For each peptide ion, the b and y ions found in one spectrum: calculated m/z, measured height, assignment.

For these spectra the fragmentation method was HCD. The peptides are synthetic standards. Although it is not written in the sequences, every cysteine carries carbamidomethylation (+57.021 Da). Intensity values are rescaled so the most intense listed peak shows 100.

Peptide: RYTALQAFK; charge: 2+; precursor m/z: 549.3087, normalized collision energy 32
[804.436, 100] = b7
[733.399, 67] = b6
[605.341, 43] = b5
[951.505, 41] = b8
[147.113, 39] = y1
[294.181, 39] = y2
[492.257, 23] = b4
[367.203, 18] = b6++
[365.218, 17] = y3
[303.174, 15] = b5++
[493.277, 8] = y4

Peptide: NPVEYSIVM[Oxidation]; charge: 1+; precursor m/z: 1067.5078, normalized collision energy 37
[311.171, 100] = b3
[440.214, 68] = b4
[265.122, 52] = y2
[212.103, 49] = b2
[166.053, 33] = y1
[603.277, 9] = b5
[690.309, 5] = b6

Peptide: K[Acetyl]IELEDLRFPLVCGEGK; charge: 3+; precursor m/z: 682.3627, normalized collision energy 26
[881.446, 100] = y15++
[638.348, 29] = y11++
[816.924, 20] = y14++
[937.988, 15] = y16++
[284.197, 13] = b2
[760.382, 10] = y13++
[413.239, 7] = b3
[695.861, 5] = y12++
[204.134, 3] = y2
[550.229, 3] = y5
[770.393, 3] = b6
[859.434, 3] = y8
[520.293, 2] = b8++
[526.324, 2] = b4
[430.221, 1] = y8++

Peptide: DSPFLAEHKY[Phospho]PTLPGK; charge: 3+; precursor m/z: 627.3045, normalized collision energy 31
[301.187, 100] = y3
[717.363, 67] = y12++
[790.897, 67] = y13++
[839.424, 53] = y14++
[660.821, 36] = y11++
[560.781, 19] = y9++
[203.066, 16] = b2
[612.372, 15] = y6
[492.252, 13] = y8++
[855.401, 12] = y7
[147.113, 11] = y1
[204.134, 9] = y2
[625.302, 5] = y10++
[983.496, 5] = y8
[414.271, 4] = y4
[447.187, 3] = b4
[1120.555, 3] = y9